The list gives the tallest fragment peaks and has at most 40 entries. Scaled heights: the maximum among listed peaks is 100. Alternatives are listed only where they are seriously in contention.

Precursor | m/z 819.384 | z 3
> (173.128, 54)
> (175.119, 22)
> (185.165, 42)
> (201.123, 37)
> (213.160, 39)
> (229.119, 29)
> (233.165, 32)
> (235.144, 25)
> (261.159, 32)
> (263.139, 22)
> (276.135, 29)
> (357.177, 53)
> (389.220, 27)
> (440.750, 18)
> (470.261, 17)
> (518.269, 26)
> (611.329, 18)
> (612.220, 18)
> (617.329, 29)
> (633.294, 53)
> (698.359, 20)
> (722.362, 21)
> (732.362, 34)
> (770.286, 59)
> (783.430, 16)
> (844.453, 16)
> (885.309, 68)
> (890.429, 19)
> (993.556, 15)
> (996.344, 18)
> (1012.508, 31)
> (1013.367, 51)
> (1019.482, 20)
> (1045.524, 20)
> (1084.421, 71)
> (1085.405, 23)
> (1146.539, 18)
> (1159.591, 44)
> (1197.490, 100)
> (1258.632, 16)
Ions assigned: y1 at 175.119, y4 at 612.220, y6 at 770.286, y7 at 885.309, y8 at 1013.367, y9 at 1084.421, y10 at 1197.490, b2 at 229.119, b3 at 357.177, b4 at 470.261, b5 at 617.329, b7 at 844.453, b10 at 1146.539, y8-NH3 at 996.344, a2 at 201.123, internal LF-CO at 233.165, internal LF at 261.159, internal FQ at 276.135
Likeliest peptide: VEQLFQVMNGILAQDSAC[Cysteinyl]SQR (85%)
Mods: cysteinylation on C18
Share of listed intensity explained: 54%
Cleavages seen: 13 of 20
Protein: DNA-dependent protein kinase catalytic subunit (PRKDC, P78527)
Organism: Homo sapiens
Measured neutral mass: 2455.130 Da
Order not shown by the fragments: V1-E2, Q6-V7, M8-G10, S16-A17, C18-Q20

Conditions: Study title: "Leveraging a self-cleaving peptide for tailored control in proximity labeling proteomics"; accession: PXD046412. Sampled organism(s): Homo sapiens. Sample conditions: material: cells; extract: streptavidin pull-down of biotinylated proteins. Protein cleavage by trypsin. Instrument: Q Exactive HF. These are deconvoluted peaks, so an ion of higher charge, the precursor included, can appear at its 1+ m/z.